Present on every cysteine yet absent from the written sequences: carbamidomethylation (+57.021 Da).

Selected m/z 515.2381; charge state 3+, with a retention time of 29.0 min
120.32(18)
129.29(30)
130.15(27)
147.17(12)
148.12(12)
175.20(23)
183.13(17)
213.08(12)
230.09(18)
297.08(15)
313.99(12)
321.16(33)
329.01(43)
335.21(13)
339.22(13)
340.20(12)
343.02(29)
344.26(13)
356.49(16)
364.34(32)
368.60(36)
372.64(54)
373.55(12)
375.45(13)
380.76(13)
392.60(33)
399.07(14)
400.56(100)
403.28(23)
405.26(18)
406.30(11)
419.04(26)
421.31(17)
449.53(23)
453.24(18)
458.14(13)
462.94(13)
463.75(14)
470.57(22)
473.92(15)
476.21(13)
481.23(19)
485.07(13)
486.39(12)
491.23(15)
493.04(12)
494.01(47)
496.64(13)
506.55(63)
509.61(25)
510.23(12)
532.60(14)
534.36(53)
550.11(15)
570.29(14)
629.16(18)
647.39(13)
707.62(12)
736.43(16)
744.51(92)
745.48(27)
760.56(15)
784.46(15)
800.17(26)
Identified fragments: 175.20 -> y1, 405.26 -> y3, 534.36 -> y4, 647.39 -> y5, 744.51 -> y6, 372.64 -> y6^2+, 400.56 -> b6^2+, 449.53 -> b7^2+, 570.29 -> b9^2+, 509.61 -> prec-18^3+, 745.48 -> y6 M+1
Possible sequences: {"M[Oxidation]RDEHDPIEMVR": "98%"}
Formula: C62H102N20O22S2 | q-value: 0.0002 | Protein match: Pyruvate dehydrogenase E1 component subunit alpha (pdhA, A0AAX3W968) | Organism: Methylorubrum extorquens | Neutral mass: 1542.692 Da | Order not fixed by the main ion series: M1-D6, M10-V11

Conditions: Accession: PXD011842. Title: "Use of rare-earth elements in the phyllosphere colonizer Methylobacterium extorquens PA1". Organism of origin: Methylorubrum extorquens PA1. The sample: strain: PA1; material: bacterial cells; setting: in planta (Arabidopsis thaliana phyllosphere). The enzyme used for digestion was trypsin. Mass spectrometer: Orbitrap Fusion. Fragmentation method: HCD. Expect fragment mass errors of up to 0.5 m/z.